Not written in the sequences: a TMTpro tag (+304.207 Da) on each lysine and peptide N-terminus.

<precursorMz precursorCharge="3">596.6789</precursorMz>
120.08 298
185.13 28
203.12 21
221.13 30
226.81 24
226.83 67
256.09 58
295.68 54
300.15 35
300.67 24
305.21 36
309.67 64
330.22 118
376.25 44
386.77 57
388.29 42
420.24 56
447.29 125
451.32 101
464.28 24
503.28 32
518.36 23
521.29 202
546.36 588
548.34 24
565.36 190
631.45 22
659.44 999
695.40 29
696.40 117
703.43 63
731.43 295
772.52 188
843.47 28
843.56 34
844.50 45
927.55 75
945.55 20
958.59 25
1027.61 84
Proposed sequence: DTPILTFMNK [very strong]
PTMs: only the fixed ones; Molecular formula: C69[13C]14H136N14[15N]4O22S; Monoisotopic mass: 1787.0148 Da; Precursor error: +0.0 ppm; Matched intensity: 36%; Bonds covered: 8 of 9; Measured neutral mass: 1787.015 Da; Residues whose order the peaks leave open: P3-I4
Labelled peaks:
120.08 → F immonium
305.21 → whole tag
420.24 → b1
451.32 → y1
503.28 → b2-18
521.29 → b2
548.34 → y2-17
565.36 → y2
696.40 → y3
703.43 → a4
731.43 → b4
843.47 → y4
844.50 → b5
927.55 → b6-18
945.55 → b6

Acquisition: Cleavage enzyme: trypsin. The peptides were measured on Orbitrap Fusion Lumos.